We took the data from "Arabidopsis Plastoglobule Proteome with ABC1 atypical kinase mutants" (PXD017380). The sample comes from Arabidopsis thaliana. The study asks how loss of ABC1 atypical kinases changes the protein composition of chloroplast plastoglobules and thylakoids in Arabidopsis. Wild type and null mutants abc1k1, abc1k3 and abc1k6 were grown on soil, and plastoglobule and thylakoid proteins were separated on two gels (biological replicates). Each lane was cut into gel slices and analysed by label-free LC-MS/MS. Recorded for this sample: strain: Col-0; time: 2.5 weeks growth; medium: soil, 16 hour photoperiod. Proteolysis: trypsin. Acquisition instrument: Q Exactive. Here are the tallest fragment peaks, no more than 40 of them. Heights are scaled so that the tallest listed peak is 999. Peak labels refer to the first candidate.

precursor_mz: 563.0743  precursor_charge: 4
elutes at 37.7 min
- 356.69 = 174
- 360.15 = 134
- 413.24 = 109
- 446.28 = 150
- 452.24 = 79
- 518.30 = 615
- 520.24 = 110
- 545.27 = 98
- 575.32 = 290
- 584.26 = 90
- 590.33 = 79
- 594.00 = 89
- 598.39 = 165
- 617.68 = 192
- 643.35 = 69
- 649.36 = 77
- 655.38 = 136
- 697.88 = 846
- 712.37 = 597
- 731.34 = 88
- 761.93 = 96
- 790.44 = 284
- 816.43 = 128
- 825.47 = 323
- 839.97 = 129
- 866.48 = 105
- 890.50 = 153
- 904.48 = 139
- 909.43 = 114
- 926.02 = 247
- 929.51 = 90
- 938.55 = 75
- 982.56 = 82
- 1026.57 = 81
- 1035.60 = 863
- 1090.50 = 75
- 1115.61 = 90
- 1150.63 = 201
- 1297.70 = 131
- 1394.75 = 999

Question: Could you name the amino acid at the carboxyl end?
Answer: Arginine, written R.

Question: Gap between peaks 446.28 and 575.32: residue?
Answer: The separation is 129.04, consistent with glutamate (E) at residue mass 129.04.

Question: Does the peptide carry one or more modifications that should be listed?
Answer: Nope.

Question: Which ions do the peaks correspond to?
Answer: 446.28 [y4] | 575.32 [y5] | 712.37 [y6] | 356.69 [y6^2] | 825.47 [y7] | 413.24 [y7^2] | 938.55 [y8] | 1035.60 [y9] | 518.30 [y9^2] | 1150.63 [y10] | 1297.70 [y11] | 649.36 [y11^2] | 1394.75 [y12] | 697.88 [y12^2] | 761.93 [y13^2] | 790.44 [y14^2] | 839.97 [y15^2] | 890.50 [y16^2] | 594.00 [y16^3] | 926.02 [y17^2] | 617.68 [y17^3] | 982.56 [y18^2] | 655.38 [y18^3] | 929.51 [b18-17^2] | 590.33 [internal PLLHE]

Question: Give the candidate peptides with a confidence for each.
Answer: VSVIATVGKPFDPLLHEAISR
Probability: 99%